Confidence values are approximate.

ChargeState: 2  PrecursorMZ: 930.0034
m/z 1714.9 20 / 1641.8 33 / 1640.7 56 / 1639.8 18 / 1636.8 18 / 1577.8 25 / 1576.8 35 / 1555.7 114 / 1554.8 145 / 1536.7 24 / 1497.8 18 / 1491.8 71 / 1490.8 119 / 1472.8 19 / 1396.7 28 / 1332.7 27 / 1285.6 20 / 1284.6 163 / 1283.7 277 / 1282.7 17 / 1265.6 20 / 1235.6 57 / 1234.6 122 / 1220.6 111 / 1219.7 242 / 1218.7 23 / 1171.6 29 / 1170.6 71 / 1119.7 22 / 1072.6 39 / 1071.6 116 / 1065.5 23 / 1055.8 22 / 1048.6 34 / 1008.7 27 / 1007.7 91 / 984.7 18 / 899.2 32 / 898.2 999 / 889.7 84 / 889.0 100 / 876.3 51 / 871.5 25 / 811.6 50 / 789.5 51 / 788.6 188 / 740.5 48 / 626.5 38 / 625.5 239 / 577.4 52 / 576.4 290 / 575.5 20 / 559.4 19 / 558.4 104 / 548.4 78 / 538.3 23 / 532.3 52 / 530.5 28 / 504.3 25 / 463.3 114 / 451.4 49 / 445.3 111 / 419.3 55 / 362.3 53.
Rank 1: (+304.21)-GTIPDM(+15.99)IADSSK(+304.21)
Reliability: 99%
Molecular formula: C65[13C]14H135N19[15N]2O27S; Precursor mass error: -2.4 ppm; Matched intensity: 45%; Bond coverage: 9 of 11; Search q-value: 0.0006; Protein match: NEDD8-activating enzyme E1 regulatory subunit (Nae1, A1L122); Neutral mass: 1857.992 Da
Identified fragments:
y1	451.4
y2	538.3
y3	625.5
y4	740.5
y5	811.6
y7	1071.6
y9	1283.7
y10	1396.7
b1	362.3
b2	463.3
b3	576.4
b5	788.6
b7	1048.6
b8	1119.7
b9	1234.6
y9-H2O	1265.6
b2-H2O	445.3
b3-H2O	558.4
a3	548.4
b3 M+1	577.4
y3 M+1	626.5
b5 M+1	789.5
y7 M+1	1072.6
b9 M+1	1235.6
y9 M+1	1284.6

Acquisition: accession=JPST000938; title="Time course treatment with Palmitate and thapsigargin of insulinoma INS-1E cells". The origin of the sample is Rattus rattus. The sample: material: INS-1E insulinoma cells; strain: INS-1E. The protease used was trypsin. Setup: LTQ Orbitrap Velos, CID. Fragment m/z values are accurate only to about 0.5.